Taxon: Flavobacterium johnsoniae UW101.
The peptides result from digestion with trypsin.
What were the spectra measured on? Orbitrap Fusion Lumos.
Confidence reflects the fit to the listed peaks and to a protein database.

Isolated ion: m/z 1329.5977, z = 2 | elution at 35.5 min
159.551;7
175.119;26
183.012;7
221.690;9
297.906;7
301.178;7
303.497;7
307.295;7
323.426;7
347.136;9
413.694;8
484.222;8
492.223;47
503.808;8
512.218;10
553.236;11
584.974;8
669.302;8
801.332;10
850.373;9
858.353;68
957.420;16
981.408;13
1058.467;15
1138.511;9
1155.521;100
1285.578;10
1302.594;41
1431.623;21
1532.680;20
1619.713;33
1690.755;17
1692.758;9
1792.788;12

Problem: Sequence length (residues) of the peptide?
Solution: It contains 25 residues.

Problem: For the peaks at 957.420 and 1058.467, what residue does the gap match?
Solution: Spacing 101.047 -> threonine (T), residue mass 101.048.

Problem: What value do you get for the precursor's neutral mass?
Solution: It is 2657.181 Da, since (m/z − 1.00728) × 2 gives that value.

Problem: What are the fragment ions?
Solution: y1 +R at 175.119, y4 +AMD at 492.223, y7 +GHD at 801.332, y8 +G at 858.353, y9 +V at 957.420, y10 +T at 1058.467, y11 +P at 1155.521, y12 +F at 1302.594, y13 +E at 1431.623, y14 +T at 1532.680, y15 +S at 1619.713, y16 +A at 1690.755, b8-NH3 at 850.373

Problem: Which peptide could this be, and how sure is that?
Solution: LGGSYFNQTASTEFPTVGGHDAMDR 99%

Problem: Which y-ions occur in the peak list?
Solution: y1, y4, y7, y8, y9, y10, y11, y12, y13, y14, y15 and y16.